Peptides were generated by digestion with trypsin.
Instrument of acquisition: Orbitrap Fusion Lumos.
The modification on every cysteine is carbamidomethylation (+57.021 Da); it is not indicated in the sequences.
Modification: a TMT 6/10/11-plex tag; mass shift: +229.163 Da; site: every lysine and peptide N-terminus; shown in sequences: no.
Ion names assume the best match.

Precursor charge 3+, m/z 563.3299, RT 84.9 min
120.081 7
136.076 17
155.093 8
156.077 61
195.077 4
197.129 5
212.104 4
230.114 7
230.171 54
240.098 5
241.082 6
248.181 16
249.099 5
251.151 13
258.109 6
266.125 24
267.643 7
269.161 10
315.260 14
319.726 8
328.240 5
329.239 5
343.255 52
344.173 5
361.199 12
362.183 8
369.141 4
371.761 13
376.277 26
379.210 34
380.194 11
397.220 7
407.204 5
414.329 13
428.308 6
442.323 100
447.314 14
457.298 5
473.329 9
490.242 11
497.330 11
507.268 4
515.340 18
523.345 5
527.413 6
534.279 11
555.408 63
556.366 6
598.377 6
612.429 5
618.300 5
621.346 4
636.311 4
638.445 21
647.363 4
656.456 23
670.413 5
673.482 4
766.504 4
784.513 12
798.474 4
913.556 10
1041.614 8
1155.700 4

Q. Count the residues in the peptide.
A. Peptide length = 12 residues.

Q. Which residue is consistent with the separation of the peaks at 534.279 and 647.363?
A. Gap 113.084: leucine or isoleucine (L/I), residue mass 113.084.

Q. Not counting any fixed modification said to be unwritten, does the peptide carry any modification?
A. No, nothing to report.

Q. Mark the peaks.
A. y1 +H (156.077), y2 +L (269.161), y3 +Q (397.220), y4 +H (534.279), y4^2 (267.643), y5 +L (647.363), b1 +L (343.255), b2 +V (442.323), b3 +L (555.408), b4 +T (656.456), b5 +Q (784.513), b6 +E (913.556), b7 +Q (1041.614), y2-H2O (251.151), y3-H2O (379.210), y3-NH3 (380.194), b4-H2O (638.445), b5-H2O (766.504), a1 (315.260), a2 (414.329), a3 (527.413), int TQ-H2O (212.104), int TQ (230.114), int QE-H2O (240.098), int QE (258.109), int HQ (266.125), int QLHQ (507.268), tag ion (230.171)

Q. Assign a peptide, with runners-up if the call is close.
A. {"LVLTQEQLHQLH": 0.99}

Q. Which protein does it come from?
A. Dynactin subunit 1 (Dctn1, O08788), residues 1265 to 1276.